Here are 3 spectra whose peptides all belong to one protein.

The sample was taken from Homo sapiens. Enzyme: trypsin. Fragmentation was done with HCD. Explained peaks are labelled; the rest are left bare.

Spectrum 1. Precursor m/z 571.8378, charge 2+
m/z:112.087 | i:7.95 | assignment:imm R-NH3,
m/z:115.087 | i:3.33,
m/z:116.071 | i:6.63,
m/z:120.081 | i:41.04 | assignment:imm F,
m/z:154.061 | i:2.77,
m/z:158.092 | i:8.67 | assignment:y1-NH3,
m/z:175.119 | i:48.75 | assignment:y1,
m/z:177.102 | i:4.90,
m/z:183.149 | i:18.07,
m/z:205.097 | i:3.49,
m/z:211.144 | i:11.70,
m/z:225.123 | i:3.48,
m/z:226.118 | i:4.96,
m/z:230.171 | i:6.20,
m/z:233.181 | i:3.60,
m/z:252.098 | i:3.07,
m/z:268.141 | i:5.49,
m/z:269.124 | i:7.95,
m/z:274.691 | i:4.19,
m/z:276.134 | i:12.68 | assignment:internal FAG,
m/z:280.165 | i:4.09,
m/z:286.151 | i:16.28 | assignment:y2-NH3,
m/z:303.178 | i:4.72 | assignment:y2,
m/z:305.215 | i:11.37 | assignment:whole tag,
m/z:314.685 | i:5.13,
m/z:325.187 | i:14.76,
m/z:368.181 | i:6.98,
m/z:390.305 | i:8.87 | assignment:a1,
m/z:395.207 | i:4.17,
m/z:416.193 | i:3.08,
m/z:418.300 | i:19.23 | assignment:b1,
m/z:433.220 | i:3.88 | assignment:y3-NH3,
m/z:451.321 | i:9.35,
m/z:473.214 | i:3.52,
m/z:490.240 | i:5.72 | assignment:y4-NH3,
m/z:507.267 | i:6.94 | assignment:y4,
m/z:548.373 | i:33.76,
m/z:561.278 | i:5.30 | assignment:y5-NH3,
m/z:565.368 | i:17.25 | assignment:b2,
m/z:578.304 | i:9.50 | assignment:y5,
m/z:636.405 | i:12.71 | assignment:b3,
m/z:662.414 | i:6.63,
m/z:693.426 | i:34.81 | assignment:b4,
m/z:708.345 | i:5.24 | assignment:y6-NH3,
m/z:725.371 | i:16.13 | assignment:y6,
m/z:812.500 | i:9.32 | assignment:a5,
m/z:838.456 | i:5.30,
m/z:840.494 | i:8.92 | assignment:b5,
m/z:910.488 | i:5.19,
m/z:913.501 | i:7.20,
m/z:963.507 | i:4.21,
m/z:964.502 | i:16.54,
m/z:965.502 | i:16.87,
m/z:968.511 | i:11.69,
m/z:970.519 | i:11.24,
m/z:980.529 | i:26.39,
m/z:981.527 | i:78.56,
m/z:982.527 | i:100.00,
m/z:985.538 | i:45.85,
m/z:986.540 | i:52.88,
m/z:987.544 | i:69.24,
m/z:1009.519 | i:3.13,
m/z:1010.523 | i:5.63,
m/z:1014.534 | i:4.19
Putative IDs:
#1 (+304.21)-LFAGFQR [0.99]

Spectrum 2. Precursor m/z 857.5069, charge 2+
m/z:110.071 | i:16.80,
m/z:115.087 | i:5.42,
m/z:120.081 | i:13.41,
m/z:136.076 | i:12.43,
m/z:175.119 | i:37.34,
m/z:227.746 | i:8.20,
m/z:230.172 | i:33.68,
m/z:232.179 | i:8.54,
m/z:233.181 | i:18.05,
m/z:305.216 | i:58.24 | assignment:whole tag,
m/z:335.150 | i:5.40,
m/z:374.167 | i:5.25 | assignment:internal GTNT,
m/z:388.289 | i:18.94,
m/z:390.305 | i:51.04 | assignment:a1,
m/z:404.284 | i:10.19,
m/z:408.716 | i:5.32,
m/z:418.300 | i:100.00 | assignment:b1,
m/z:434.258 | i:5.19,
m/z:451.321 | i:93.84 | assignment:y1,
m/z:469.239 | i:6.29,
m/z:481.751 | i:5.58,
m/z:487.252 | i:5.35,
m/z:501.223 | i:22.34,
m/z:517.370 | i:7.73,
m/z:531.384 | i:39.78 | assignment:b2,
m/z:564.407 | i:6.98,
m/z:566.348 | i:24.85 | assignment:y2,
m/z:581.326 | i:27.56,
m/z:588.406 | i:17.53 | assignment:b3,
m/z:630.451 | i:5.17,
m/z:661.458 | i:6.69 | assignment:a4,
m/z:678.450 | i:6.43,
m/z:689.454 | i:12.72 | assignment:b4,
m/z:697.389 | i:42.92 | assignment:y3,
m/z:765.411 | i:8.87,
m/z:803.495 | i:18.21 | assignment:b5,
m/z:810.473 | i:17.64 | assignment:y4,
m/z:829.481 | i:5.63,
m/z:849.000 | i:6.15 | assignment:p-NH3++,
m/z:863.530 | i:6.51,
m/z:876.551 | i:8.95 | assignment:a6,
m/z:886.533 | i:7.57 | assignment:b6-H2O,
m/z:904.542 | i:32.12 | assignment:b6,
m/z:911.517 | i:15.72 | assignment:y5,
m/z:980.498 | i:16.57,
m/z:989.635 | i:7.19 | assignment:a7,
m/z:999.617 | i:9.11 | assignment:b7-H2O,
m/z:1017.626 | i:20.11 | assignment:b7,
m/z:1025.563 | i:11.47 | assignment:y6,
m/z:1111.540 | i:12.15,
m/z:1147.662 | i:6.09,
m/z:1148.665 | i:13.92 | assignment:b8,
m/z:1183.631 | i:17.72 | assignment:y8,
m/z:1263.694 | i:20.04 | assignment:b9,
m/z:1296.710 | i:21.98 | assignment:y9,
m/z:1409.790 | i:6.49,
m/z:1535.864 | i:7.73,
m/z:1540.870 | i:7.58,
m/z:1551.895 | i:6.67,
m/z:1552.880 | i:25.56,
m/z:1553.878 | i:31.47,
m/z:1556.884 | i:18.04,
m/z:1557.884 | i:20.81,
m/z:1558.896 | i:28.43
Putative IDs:
#1 (+304.21)-ILGTNTIMDK(+304.21) [0.99]

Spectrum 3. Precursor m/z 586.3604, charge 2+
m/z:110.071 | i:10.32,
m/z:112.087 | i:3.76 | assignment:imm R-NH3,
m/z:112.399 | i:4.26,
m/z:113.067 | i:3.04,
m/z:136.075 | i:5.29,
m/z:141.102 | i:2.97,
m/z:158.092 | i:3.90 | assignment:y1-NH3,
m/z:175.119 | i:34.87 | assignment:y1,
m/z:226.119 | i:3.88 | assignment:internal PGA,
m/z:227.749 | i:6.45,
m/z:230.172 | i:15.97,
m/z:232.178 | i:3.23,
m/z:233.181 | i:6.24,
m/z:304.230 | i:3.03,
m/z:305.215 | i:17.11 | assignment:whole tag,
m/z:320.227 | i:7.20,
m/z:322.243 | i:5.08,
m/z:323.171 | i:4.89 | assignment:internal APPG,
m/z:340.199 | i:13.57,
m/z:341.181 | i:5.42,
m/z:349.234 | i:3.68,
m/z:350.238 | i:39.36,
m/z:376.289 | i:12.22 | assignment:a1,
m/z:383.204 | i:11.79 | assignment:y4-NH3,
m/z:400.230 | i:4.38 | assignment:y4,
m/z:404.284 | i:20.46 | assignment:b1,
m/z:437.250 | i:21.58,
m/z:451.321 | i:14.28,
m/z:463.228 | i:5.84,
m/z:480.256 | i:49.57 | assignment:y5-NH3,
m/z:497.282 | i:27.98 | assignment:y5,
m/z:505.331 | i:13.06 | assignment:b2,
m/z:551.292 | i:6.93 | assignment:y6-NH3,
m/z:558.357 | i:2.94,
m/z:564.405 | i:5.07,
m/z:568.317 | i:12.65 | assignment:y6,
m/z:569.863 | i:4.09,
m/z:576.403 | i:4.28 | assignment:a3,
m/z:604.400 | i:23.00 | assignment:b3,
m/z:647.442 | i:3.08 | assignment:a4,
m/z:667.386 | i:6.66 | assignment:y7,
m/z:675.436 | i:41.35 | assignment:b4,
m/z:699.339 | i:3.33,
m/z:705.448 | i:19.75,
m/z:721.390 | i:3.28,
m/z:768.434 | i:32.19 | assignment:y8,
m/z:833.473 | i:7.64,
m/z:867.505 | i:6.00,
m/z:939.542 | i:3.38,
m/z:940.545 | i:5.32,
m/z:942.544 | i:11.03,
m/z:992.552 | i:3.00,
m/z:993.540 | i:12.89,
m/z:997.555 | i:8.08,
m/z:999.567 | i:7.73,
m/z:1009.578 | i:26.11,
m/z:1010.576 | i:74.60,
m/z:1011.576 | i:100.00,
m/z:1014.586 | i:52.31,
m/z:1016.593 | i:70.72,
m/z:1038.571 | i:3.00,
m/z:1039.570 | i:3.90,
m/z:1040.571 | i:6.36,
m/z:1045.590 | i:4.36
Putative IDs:
#1 (+304.21)-VTVAPPGAR [0.99]

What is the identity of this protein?
Heterogeneous nuclear ribonucleoprotein U (HNRNPU, Q00839).

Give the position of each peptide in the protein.
VTVAPPGAR (196-204), ILGTNTIMDK (527-536), LFAGFQR (595-601).

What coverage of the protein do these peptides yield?
In residues: 26 of 825, or 3%.